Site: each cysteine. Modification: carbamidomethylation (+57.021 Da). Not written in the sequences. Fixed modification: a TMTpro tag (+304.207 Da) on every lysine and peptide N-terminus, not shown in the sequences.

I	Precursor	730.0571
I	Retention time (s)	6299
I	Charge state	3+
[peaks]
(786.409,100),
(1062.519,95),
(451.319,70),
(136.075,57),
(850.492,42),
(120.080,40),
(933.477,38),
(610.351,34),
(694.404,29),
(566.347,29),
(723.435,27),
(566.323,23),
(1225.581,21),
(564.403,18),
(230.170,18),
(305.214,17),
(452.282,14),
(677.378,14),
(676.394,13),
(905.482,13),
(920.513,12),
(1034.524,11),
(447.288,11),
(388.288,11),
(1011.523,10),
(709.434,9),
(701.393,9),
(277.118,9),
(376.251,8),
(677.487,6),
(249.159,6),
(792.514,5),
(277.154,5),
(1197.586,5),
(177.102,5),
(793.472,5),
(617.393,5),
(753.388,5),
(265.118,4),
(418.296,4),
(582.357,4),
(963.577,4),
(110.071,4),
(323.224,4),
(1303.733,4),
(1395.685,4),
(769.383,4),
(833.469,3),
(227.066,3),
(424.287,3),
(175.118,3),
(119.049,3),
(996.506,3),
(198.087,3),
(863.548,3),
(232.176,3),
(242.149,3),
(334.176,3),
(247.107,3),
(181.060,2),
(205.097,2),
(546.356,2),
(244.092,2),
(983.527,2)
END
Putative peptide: FNYGFEYLGVQDK (secure)
Mods: only the fixed ones | Chemical formula: C91[13C]14H152N18[15N]4O28 | Calculated monoisotopic mass: 2187.1498 Da | Explained intensity: 75% | Neutral mass: 2187.149 Da
Matched peaks: 120.08 immonium F, 136.08 immonium Y, 177.10 int GF-CO, 205.10 int GF, 244.09 int QD, 249.16 int YL-CO, 277.12 int FE, 277.15 int YL, 305.21 cleaved tag, 334.18 int YLG, 424.29 a1, 451.32 y1, 452.28 b1, 566.32 b2, 566.35 y2, 676.39 y3-H2O, 677.38 y3-NH3, 694.40 y3, 701.39 a3, 769.38 b4-NH3, 786.41 b4, 793.47 y4, 833.47 y5-NH3, 850.49 y5, 905.48 a5, 933.48 b5, 963.58 y6, 1034.52 a6, 1062.52 b6, 1197.59 a7, 1225.58 b7, 1395.69 b9

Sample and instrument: Material from Mus musculus was analysed. Digestion enzyme: trypsin. Spectrometer: Orbitrap Fusion Lumos.